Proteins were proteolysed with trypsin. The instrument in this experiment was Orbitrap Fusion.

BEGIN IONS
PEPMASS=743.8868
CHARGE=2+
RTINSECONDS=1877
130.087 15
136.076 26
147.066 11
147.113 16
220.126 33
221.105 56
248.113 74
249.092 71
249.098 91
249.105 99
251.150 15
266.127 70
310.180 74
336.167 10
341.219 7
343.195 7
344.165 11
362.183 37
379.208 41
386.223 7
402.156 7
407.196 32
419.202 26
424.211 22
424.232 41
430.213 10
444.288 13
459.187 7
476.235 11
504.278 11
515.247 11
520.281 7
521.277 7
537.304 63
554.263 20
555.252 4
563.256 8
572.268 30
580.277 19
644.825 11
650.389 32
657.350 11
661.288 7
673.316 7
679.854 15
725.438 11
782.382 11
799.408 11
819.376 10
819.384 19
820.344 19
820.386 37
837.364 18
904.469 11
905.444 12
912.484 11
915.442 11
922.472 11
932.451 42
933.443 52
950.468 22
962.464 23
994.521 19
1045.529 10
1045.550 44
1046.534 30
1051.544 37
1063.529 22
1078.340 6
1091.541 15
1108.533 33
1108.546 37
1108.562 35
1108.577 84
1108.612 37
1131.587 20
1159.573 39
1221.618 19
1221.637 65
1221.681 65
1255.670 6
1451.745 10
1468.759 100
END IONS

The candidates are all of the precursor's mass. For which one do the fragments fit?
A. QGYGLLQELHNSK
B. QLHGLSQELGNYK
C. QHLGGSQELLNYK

C, i.e. QHLGGSQELLNYK.

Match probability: 99%
Ion assignments: 147.113 y1, 310.180 y2, 537.304 y4, 650.389 y5, 994.521 y8, 1051.544 y9, 1108.562 y10, 1221.637 y11, 679.854 y12²⁺, 266.127 b2, 379.208 b3, 580.277 b6, 419.202 b8²⁺, 950.468 b9, 130.087 y1-NH3, 407.196 y3-NH3, 520.281 y4-NH3, 1091.541 y10-NH3, 248.113 b2-H2O, 249.098 b2-NH3, 362.183 b3-NH3, 563.256 b6-NH3, 819.376 b8-H2O, 932.451 b9-H2O, 933.443 b9-NH3, 1045.550 b10-H2O, 1046.534 b10-NH3, 1159.573 b11-H2O, 922.472 a9, 251.150 internal HL, 341.219 internal LLN, 136.076 Imm-Y